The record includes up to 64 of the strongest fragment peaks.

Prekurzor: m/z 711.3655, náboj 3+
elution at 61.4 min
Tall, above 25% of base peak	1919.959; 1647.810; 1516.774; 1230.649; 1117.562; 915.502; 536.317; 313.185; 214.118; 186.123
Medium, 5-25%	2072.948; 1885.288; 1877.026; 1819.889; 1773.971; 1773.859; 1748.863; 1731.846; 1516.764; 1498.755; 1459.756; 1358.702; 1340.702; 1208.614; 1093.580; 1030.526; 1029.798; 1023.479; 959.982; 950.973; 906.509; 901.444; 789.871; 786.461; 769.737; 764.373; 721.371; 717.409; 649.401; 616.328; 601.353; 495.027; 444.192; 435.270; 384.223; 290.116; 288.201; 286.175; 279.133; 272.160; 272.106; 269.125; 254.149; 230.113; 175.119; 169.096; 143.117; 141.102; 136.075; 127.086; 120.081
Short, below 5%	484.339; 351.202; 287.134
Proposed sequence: NVVATMGTQLSDEHITFIR, 0.99
Chemical formula: C92H150N26O30S; Monoisotopic mass: 2131.0732 Da; Share of listed intensity explained: 71%; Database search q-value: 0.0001; Measured neutral mass: 2131.075 Da; Order not fixed by the main ion series: N1-V2
Matched peaks: 175.119 [y1], 288.201 [y2], 435.270 [y3], 536.317 [y4], 649.401 [y5], 786.461 [y6], 915.502 [y7], 1030.526 [y8], 1117.562 [y9], 1230.649 [y10], 1358.702 [y11], 1459.756 [y12], 1516.774 [y13], 1647.810 [y14], 1748.863 [y15], 1819.889 [y16], 959.982 [y17^2+], 214.118 [b2], 313.185 [b3], 384.223 [b4], 1340.702 [y11-H2O], 721.371 [y12-H2O^2+], 1498.755 [y13-H2O], 1731.846 [y15-NH3], 901.444 [y16-H2O^2+], 950.973 [y17-H2O^2+], 789.871 [b15-H2O^2+], 186.123 [a2], 230.113 [int(TQ)], 254.149 [int(VAT-H2O)], 269.125 [int(GTQ-H2O)], 272.106 [int(TMG-H2O)], 272.160 [int(VAT)], 287.134 [int(GTQ)], 290.116 [int(TMG)], 120.081 [F immonium]

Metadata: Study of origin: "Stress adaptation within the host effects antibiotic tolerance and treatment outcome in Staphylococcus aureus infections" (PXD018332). Sample organism: Staphylococcus aureus. Insoluble protein fraction digested with trypsin by microwave-assisted digestion (60°C, 30 min), dried, dissolved in 0.1% formic acid; nanoAcquity UPLC coupled to Q Exactive, HCD fragmentation. The sample: extract: insoluble protein fraction, trypsin digest. The peptides come from proteins digested with trypsin. Acquired on Q Exactive.